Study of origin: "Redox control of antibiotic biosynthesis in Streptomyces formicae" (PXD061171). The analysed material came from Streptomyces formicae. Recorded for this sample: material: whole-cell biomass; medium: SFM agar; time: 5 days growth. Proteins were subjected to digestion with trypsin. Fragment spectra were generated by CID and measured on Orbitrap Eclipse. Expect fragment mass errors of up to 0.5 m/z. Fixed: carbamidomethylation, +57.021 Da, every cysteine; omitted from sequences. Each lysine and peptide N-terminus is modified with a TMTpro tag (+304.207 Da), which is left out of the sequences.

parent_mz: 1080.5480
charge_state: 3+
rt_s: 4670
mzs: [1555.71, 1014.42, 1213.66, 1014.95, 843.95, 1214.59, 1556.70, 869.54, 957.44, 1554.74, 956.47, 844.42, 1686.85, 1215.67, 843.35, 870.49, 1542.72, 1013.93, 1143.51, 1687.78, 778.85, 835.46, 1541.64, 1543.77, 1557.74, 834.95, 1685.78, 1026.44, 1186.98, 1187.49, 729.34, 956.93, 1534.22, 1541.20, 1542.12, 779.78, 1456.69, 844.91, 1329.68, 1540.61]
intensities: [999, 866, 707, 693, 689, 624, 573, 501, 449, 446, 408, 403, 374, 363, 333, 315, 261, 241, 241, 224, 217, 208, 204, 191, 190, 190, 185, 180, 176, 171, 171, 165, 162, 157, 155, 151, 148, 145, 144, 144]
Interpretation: WRDTYPLGYTQPEDGSLSPQQVIER (0.90)
Formula: C138[13C]7H220N36[15N]2O46; Calculated monoisotopic mass: 3238.6219 Da; Matched intensity: 40%; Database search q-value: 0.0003; From protein: Acetolactate synthase (KY5_5671, A0A291QG58)
Peaks accounted for: 729.34 (y13++ or b9++), 835.46 (a4), 843.35 (b11++), 869.54 (y7), 870.49 (y7 iso1), 956.47 (y8), 956.93 (b13++), 1014.42 (b14++), 1026.44 (b5), 1213.66 (y11), 1214.59 (y11 iso1), 1456.69 (b9), 1554.74 (y14), 1685.78 (b11)